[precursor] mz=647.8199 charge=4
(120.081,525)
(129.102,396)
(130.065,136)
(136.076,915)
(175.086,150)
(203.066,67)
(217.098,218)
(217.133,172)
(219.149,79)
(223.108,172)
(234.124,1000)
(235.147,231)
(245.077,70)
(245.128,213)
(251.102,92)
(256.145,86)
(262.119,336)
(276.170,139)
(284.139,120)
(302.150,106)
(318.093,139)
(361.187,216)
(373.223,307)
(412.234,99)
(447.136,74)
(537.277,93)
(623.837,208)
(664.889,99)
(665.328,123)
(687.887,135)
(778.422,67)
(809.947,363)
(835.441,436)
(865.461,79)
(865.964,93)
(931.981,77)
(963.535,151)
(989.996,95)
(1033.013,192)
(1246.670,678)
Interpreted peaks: 120.081 is imm. F, 136.076 is imm. Y, 203.066 is int(SD), 217.133 is int(PF-CO), 223.108 is int(YS-CO), 234.124 is a2, 245.077 is int(DE), 245.128 is int(PF), 251.102 is int(YS), 256.145 is int(PW-CO), 262.119 is b2, 276.170 is int(FK), 284.139 is int(PW), 318.093 is int(SDD), 361.187 is b3, 373.223 is int(PFK), 412.234 is int(KPW), 447.136 is int(SDDE), 537.277 is y4, 623.837 is y10^2+, 687.887 is y11^2+, 778.422 is y6, 809.947 is y13^2+, 835.441 is y7, 865.461 is y14-H2O^2+, 865.964 is y14-H2O^2+ isotope, 931.981 is y15^2+, 963.535 is y8, 1033.013 is y17^2+, 1246.670 is y10
Call: NFVYSDDEPFKPWKGLQTNFR, high
PTMs: none; Formula: C121H170N30O34; Mass error: +0.4 ppm; Matched intensity: 82%; Backbone bonds with an ion: 11 of 20; Measured neutral mass: 2587.250 Da; Order not fixed by the main ion series: N1-F2, S5-D6, D7-E8, P9-F10, P12-W13, L16-Q17, T18-R21

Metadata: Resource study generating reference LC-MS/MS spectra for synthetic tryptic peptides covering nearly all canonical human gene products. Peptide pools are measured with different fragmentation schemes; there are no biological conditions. Experimental condition: run type: standard. Dissociation method: HCD. Source: synthetic peptides.